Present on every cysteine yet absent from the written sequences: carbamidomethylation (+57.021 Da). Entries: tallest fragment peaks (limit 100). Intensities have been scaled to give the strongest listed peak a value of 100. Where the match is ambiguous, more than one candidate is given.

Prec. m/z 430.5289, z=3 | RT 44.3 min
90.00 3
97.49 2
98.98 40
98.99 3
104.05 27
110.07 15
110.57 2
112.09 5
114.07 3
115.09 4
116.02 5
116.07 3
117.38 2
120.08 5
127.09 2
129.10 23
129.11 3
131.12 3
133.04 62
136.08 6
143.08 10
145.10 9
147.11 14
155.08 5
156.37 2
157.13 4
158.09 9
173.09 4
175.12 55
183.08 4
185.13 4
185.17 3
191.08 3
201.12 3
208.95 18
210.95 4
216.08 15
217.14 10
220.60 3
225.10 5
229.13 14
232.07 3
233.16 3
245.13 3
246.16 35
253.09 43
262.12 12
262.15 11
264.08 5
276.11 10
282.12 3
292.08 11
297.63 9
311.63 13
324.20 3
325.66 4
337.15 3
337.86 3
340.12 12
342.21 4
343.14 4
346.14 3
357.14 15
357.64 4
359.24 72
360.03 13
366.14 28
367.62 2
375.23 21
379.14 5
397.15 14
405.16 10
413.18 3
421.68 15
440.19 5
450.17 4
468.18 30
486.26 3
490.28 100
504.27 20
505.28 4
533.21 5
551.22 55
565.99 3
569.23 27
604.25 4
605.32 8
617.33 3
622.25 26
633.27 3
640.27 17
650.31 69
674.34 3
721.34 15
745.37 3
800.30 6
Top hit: DHSGATACMLAR (confidence 99%)
Modifications: only the fixed ones
Molecular formula: C50H84N18O18S2
Cleavages seen: 10 of 11
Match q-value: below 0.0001
Organism: Mus musculus
Measured neutral mass: 1288.565 Da
Annotated peaks: 104.05: Imm-M, 110.07: Imm-H, 112.09: Imm-R-NH3, 133.04: Imm-C(cam), 145.10: int. AT-CO, 155.08: int. AT-H2O, 157.13: int. LA-CO, 158.09: y1-NH3, 173.09: int. AT, 175.12: y1, 185.13: int. LA, 217.14: int. ML-CO, 225.10: a2, 229.13: y2-NH3, 232.07: int. AC, 245.13: int. ML, 246.16: y2, 253.09: b2, 264.08: int. CM-CO, 276.11: b6-H2O(2+), 282.12: int. HSG, 292.08: int. CM, 311.63: b7-H2O(2+), 325.66: y5(2+), 340.12: b3, 342.21: y3-NH3, 359.24: y3, 379.14: b4-H2O, 397.15: b4, 405.16: int. CML, 440.19: a5, 450.17: b5-H2O, 468.18: b5, 490.28: y4, 551.22: b6-H2O, 569.23: b6, 622.25: b7-H2O, 640.27: b7, 650.31: y5, 721.34: y6, 800.30: b8

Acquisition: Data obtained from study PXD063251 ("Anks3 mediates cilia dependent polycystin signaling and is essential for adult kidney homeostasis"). Sample: Mus musculus. Sample details: strain: Pkd1 flox/flox; Pax8rtTA; TetOCre; material: primary kidney cell culture; extract: anti-Anks3 immunoprecipitate, 75 kDa gel band. The digesting enzyme was trypsin. Acquisition instrument: Q Exactive Plus.